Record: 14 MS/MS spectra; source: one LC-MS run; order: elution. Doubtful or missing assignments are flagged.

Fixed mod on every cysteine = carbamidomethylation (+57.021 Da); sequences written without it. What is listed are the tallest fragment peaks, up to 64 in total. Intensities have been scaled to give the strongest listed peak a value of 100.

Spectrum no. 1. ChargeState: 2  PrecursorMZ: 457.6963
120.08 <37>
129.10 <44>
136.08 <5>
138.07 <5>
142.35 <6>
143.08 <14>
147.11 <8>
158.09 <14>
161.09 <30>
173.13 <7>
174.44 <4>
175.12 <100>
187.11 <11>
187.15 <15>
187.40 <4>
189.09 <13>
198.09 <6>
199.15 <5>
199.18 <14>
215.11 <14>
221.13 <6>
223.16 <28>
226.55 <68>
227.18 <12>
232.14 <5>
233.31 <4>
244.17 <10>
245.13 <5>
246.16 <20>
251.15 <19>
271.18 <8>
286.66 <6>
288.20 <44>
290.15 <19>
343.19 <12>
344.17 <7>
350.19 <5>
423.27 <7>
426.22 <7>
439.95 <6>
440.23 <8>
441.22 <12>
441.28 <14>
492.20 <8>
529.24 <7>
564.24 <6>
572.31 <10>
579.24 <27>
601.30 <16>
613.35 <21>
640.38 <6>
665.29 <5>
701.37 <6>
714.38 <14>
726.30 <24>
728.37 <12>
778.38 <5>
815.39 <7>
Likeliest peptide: unknown
Observed mass: 913.378 Da

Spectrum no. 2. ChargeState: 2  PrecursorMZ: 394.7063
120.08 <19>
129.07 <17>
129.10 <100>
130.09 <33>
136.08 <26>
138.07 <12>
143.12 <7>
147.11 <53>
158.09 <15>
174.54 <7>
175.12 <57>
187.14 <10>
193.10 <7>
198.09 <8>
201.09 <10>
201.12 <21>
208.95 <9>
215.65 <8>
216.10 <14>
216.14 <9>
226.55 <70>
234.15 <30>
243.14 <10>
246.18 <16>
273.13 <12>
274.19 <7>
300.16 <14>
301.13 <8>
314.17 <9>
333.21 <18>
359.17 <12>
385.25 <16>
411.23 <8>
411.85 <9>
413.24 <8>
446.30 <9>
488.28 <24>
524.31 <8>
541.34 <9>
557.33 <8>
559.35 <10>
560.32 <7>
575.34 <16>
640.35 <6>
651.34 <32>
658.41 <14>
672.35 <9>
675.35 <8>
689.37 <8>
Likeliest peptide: no confident match
Observed mass: 787.398 Da

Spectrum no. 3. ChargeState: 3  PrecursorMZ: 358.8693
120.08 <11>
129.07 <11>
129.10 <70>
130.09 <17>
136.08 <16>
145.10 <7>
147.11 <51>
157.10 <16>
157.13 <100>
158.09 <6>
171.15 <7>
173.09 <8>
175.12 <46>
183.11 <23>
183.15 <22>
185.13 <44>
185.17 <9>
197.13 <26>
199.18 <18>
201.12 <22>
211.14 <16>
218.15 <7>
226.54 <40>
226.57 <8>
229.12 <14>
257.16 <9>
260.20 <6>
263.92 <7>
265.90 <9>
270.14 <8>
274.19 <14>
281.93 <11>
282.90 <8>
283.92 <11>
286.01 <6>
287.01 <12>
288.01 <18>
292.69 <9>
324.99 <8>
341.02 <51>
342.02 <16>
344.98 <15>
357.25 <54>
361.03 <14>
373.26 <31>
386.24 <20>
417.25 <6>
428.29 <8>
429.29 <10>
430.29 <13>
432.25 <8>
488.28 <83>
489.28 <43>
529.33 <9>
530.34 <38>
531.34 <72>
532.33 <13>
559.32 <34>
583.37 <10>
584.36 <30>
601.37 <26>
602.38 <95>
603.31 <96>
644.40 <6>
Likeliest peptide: unidentified
Observed mass: 1073.586 Da

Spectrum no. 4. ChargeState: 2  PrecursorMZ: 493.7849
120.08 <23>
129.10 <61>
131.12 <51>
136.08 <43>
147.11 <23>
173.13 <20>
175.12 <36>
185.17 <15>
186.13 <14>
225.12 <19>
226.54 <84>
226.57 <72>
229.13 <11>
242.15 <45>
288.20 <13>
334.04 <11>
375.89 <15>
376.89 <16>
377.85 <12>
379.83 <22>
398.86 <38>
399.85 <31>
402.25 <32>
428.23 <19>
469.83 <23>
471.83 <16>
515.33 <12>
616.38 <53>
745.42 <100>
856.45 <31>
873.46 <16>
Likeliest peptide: no peptide assigned
Observed mass: 985.555 Da

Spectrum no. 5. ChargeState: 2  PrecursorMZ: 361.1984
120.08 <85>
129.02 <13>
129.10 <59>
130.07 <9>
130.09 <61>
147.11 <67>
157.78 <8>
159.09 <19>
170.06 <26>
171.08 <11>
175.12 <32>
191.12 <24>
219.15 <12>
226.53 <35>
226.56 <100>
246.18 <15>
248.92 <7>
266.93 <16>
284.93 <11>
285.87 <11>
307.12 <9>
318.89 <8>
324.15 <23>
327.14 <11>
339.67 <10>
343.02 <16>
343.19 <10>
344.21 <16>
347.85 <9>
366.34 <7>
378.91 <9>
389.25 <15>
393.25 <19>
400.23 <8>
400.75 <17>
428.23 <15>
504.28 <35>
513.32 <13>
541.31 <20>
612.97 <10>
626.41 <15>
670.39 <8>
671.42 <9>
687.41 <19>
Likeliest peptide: no confident match
Observed mass: 720.382 Da

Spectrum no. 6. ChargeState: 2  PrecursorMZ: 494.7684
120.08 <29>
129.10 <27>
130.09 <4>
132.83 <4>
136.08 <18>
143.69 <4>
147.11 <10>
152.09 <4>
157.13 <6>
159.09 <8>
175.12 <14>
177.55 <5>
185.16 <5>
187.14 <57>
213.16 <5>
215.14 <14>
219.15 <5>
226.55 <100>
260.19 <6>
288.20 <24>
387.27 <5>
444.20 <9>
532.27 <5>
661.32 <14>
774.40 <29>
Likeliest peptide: TILEEDLR, probability 0.95
Elemental formula: C42H73N11O16
Observed mass: 987.522 Da
What each peak is:
ion	m/z
y_1	175.12
y_2	288.20
y_4	532.27
y_5	661.32
y_6	774.40
b_2	215.14
a_2	187.14

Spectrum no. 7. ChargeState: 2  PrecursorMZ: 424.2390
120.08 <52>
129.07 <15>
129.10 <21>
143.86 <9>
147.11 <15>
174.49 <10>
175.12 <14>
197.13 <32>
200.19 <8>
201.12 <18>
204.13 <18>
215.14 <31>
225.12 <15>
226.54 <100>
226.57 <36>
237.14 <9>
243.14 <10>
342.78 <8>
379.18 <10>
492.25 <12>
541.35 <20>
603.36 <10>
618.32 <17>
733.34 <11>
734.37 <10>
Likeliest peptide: no confident match
Observed mass: 846.463 Da

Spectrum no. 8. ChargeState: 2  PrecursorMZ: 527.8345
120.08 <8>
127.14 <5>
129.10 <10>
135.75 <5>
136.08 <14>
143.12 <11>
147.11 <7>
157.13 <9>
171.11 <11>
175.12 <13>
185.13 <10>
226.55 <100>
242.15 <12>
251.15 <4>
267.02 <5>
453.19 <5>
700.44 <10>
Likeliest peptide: LAGIAIAQVAK, probability 0.80; something unlisted, probability 0.20
Observed mass: 1053.654 Da
What each peak is:
ion	m/z
y_1	147.11
y_7	700.44
b_2	185.13
b_3	242.15
y_1-H2O	129.10
a_2	157.13

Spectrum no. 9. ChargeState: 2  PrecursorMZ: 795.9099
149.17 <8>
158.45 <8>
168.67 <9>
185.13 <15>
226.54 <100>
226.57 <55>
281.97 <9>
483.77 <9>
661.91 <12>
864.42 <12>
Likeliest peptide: LAAATDALGNAQAEFK, probability 0.60; something unlisted, probability 0.40
Observed mass: 1589.805 Da
What each peak is:
ion	m/z
y_8	864.42
b_2	185.13

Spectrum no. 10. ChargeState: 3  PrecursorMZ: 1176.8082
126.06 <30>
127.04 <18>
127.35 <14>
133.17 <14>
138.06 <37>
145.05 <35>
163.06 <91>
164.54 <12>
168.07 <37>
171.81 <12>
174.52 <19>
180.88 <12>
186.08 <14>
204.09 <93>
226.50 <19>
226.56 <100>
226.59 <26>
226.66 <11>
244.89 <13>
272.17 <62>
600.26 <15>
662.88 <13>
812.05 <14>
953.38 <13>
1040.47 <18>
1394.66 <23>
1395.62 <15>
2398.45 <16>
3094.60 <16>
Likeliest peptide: unknown
Observed mass: 3527.403 Da

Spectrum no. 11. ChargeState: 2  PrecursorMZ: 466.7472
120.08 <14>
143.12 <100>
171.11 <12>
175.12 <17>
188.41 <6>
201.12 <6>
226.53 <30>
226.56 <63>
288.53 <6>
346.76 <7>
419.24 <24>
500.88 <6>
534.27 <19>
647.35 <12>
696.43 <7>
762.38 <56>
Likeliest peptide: GIDLDMLR, probability 0.95
Elemental formula: C39H69N11O13S
Observed mass: 931.480 Da
What each peak is:
ion	m/z
y_1	175.12
y_3	419.24
y_4	534.27
y_5	647.35
y_6	762.38
b_2	171.11
a_2	143.12

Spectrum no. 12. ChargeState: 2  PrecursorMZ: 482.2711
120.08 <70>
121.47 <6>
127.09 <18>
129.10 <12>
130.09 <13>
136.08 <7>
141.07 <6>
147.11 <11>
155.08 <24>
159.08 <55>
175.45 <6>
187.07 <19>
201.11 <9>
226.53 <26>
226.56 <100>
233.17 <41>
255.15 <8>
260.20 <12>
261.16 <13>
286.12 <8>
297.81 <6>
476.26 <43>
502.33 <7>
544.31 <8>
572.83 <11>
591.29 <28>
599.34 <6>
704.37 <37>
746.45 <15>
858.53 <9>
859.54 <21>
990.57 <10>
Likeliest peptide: none found
Observed mass: 962.528 Da

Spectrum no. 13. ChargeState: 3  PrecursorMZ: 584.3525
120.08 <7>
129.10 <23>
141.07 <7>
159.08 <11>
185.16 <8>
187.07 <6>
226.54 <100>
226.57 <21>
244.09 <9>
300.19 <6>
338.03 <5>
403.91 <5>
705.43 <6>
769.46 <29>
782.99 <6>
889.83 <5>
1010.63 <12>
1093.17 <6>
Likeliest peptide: GEGVVSIVLKPLEAAIR, probability 0.90
Elemental formula: C79H139N21O23
From protein: Polyketide synthase (FOMPIDRAFT_55309, S8DP68)
Observed mass: 1750.036 Da
What each peak is:
ion	m/z
y_7	769.46
y_9	1010.63
y_15++	782.99
b_2	187.07
b_3	244.09
a_2	159.08
internal VSI	300.19

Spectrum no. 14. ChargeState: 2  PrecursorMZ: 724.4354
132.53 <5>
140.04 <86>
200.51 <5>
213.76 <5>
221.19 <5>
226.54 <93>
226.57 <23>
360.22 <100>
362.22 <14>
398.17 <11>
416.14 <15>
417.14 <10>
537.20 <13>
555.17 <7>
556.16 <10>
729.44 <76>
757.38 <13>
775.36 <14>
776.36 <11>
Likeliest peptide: unassigned
Observed mass: 1446.856 Da

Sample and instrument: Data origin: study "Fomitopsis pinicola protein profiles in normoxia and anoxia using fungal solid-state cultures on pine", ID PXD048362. Sampled organism(s): Fomitopsis pinicola. Proteolysis: trypsin. Recorded on Orbitrap Exploris 480.